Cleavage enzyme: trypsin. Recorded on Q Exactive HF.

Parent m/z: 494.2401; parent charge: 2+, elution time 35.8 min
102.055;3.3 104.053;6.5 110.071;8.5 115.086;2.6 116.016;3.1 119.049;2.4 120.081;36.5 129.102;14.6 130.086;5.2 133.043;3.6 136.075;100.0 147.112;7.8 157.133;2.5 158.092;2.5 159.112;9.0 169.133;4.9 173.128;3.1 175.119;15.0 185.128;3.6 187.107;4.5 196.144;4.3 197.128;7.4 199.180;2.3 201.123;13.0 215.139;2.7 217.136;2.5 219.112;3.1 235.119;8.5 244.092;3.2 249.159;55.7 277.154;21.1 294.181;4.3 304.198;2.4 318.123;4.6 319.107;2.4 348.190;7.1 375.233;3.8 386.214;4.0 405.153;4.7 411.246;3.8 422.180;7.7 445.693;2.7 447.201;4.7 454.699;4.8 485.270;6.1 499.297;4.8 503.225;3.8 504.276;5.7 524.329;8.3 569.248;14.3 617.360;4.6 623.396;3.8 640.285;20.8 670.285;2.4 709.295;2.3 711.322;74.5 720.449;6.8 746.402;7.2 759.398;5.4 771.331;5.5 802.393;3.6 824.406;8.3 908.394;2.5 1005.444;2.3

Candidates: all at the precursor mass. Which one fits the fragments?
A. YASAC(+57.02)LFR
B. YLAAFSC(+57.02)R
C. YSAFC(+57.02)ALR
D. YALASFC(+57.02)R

B.

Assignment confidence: confident
Fragment annotation:
175.119 y1
422.180 y3
569.248 y4
640.285 y5
711.322 y6
824.406 y7
277.154 b2
348.190 b3
158.092 y1-17
318.123 y2-17
405.153 y3-17
249.159 a2
157.133 LA-28 internal
185.128 LA internal
219.112 AF internal
120.081 imm. F
133.043 imm. C(cam)
136.075 imm. Y